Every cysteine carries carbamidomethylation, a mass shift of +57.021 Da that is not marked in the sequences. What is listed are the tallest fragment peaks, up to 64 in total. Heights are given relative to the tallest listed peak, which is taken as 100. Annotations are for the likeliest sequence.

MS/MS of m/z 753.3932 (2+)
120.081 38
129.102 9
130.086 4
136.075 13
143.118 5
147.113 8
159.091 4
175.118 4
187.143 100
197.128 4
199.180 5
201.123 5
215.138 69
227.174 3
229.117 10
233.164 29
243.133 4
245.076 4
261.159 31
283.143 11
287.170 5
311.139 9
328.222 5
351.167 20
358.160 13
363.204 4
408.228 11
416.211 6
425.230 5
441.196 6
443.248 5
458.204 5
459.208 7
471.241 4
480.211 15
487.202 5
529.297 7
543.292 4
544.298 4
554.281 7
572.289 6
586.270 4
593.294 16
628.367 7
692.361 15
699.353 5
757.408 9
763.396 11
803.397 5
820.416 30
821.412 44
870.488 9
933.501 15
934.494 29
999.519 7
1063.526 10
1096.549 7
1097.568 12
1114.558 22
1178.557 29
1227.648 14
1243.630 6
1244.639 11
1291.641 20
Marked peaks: 129.102 [y1-H2O] | 130.086 [y1-NH3] | 147.113 [y1] | 187.143 [a2] | 197.128 [b2-H2O] | 199.180 [LI-CO internal] | 201.123 [ID-CO internal] | 215.138 [b2] | 227.174 [LI internal] | 229.117 [ID internal] | 243.133 [EL internal] | 245.076 [DE internal] | 287.170 [y3-CH4SO] | 328.222 [b3] | 351.167 [y3] | 358.160 [IDE internal] | 416.211 [y4-CH4SO] | 443.248 [b4] | 471.241 [LIDE internal] | 480.211 [y4] | 487.202 [DELE internal] | 529.297 [y5-CH4SO] | 544.298 [a5] | 554.281 [b5-H2O] | 572.289 [b5] | 593.294 [y5] | 628.367 [y6-CH4SO] | 692.361 [y6] | 757.408 [y7-CH4SO] | 803.397 [y7-H2O] | 821.412 [y7] | 870.488 [y8-CH4SO] | 934.494 [y8] | 1063.526 [y9] | 1114.558 [y10-CH4SO] | 1178.557 [y10] | 1227.648 [y11-CH4SO] | 1291.641 [y11]
Top hit: TLIDELEVIEGM(+15.99)K 0.99
Modified residues: oxidation on M12
Elemental formula: C65H112N14O24S
Theoretical neutral mass: 1504.7695 Da
Precursor mass error: +1.6 ppm
Intensity explained: 66%
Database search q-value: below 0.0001
Organism: Nasonia vitripennis
Order not fixed by the main ion series: T1-L2, G11-M12
Probable co-eluting peptide: LFFYLGPYQEVK (2+), giving 261.159 [b2] | 408.228 [b3] | 763.396 [y6] | 820.416 [y7] | 933.501 [y8] | 1243.630 [y10]

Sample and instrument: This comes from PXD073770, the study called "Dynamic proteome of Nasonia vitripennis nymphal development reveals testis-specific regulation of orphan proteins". Sample: Nasonia vitripennis. The proteins were cleaved with trypsin. For these measurements the instrument was Q Exactive HF.